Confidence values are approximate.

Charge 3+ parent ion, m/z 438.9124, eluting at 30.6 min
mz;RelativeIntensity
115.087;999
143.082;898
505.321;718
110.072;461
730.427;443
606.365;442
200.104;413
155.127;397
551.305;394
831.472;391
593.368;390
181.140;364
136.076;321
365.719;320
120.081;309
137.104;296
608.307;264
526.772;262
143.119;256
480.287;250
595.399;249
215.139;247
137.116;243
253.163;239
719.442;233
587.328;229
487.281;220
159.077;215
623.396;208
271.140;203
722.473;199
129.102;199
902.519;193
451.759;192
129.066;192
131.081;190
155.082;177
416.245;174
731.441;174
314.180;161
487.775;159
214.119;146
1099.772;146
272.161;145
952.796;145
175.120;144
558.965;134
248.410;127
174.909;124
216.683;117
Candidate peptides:
1) AAAGAAATHLEVAR[Label:13C(6)]	99%
Modified residues: a heavy SILAC label on R14
Chemical formula: C49[13C]6H93N19O18
Monoisotopic mass: 1313.7147 Da
Explained intensity: 47%
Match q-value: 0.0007
Taxon: Homo sapiens
Neutral mass: 1313.715 Da
Peaks accounted for: Imm-H at 110.07, a_2 at 115.09, internal AG at 129.07, b_2 at 143.08, y_1 at 181.14, internal AAG at 200.10, b_3 at 214.12, b_4 at 271.14, y_6 2+ at 365.72, y_7 2+ at 416.25, y_8 2+ at 451.76, y_4 at 480.29, y_9 2+ at 487.28, y_11 2+ at 551.31, y_5 at 593.37, y_6 at 730.43, y_7 at 831.47, y_8 at 902.52

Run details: The analysed material came from Homo sapiens. Sample details: strain: SNU-1; material: cells; health: stomach cancer; fraction: fraction 7. The digesting enzyme was trypsin. Mass spectrometer Q Exactive, fragmentation HCD.